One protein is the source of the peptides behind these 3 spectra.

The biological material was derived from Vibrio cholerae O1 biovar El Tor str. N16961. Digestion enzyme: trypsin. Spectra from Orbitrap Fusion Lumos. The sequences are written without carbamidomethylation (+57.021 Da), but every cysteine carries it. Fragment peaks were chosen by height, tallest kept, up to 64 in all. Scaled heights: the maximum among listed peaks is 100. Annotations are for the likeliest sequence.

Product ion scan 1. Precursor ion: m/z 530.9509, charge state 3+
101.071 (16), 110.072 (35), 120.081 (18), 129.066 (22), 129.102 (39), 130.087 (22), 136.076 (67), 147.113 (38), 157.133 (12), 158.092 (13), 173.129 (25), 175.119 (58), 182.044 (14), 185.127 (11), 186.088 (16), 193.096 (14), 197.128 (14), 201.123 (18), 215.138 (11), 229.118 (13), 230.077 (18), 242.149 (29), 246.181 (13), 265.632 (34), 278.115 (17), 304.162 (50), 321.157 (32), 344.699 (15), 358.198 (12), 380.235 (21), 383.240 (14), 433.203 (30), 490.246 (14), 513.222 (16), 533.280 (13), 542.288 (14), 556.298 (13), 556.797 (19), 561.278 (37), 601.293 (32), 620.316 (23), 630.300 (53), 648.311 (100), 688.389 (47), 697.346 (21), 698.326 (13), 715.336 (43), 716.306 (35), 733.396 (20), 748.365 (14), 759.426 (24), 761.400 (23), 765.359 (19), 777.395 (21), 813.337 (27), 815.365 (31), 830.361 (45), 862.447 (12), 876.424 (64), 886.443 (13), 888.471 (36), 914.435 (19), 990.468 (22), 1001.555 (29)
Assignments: 147.11 y1 +K; 246.18 y2 +V; 383.24 y3 +H; 688.39 y6 +PAH; 344.70 y6++; 759.43 y7 +A; 888.47 y8 +E; 1001.56 y9 +I; 129.07 b2 +AG; 186.09 b3 +G; 129.10 y1-H2O; 130.09 y1-NH3; 556.30 y10-H2O++; 556.80 y10-NH3++; 886.44 b9-NH3; 101.07 a2; 158.09 a3; 278.12 int GGY; 542.29 int PAHHV; 110.07 H immonium; 136.08 Y immonium
Candidates, best first:
1. AGGYIQIEAPAHHVK - 99%

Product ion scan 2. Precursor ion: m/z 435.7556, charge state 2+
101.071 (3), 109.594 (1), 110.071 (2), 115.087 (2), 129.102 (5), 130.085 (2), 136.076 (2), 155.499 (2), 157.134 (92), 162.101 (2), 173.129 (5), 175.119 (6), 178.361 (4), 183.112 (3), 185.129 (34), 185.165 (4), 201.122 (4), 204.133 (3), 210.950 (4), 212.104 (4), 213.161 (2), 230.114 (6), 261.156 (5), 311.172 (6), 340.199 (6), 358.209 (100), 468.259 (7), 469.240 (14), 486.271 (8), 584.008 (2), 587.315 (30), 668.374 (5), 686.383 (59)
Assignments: 204.13 y2 +GK; 261.16 y3 +G; 358.21 y4 +P; 486.27 y5 +Q; 587.32 y6 +T; 686.38 y7 +V; 185.13 b2 +AI; 129.10 y1-H2O; 130.09 y1-NH3; 340.20 y4-H2O; 469.24 y5-NH3; 668.37 y7-H2O; 157.13 a2; 173.13 int VT-CO; 183.11 int VT-H2O; 185.17 int IV-CO; 201.12 int VT; 212.10 int PGG; 213.16 int IV; 230.11 int TQ; 101.07 Q immonium
Candidates, best first:
1. AIVTQPGGK - 99%

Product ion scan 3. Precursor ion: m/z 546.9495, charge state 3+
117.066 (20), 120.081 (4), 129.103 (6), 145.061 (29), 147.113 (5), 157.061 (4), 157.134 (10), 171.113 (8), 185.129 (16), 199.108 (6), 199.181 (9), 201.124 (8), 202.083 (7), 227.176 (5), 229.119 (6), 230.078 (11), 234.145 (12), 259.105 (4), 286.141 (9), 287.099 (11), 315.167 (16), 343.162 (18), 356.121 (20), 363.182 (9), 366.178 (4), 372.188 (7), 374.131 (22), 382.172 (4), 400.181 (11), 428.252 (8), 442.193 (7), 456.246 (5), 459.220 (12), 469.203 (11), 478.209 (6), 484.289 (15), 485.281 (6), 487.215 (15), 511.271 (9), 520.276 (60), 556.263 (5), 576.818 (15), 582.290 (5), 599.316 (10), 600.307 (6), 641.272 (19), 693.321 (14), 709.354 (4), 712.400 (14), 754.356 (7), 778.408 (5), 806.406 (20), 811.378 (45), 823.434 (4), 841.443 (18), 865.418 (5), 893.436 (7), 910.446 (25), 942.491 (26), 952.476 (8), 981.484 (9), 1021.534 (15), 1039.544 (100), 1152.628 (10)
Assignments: 147.11 y1 +K; 234.15 y2 +S; 484.29 y4 +HI; 599.32 y5 +D; 712.40 y6 +L; 841.44 y7 +E; 942.49 y8 +T; 1039.54 y9 +P; 520.28 y9++; 1152.63 y10 +L; 576.82 y10++; 145.06 b2 +SG; 202.08 b3 +G; 259.11 b4 +G; 374.13 b5 +D; 487.22 b6 +I; 129.10 y1-H2O; 823.43 y7-H2O; 1021.53 y9-H2O; 511.27 y9-H2O++; 356.12 b5-H2O; 469.20 b6-H2O; 582.29 b7-H2O; 117.07 a2; 459.22 a6; 171.11 int PT-CO; 199.11 int PT; 199.18 int IL-CO; 201.12 int IS; 227.18 int IL; 229.12 int DI; 230.08 int GGD; 286.14 int GDI; 287.10 int GGGD; 343.16 int GGDI; 366.18 int LDH; 556.26 int PTELD; 693.32 int PTELDH
Candidates, best first:
1. SGGGDILPTELDHISK - 99%
Further peaks fit a co-eluting peptide: LAVGLYDGMR, charge 2, m/z 547.79; its peaks: 185.13 b2; 363.18 y3; 478.21 y4; 641.27 y5; 754.36 y6; 811.38 y7; 910.45 y8; 981.48 y9

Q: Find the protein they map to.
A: Na(+)-translocating NADH-quinone reductase subunit F (nqrF, Q9X4Q8).

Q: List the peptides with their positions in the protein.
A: AIVTQPGGK (46-54), SGGGDILPTELDHISK (85-100), AGGYIQIEAPAHHVK (164-178).

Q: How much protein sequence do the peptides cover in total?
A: Residues covered: 40; residues in the protein: 408; coverage: 10%.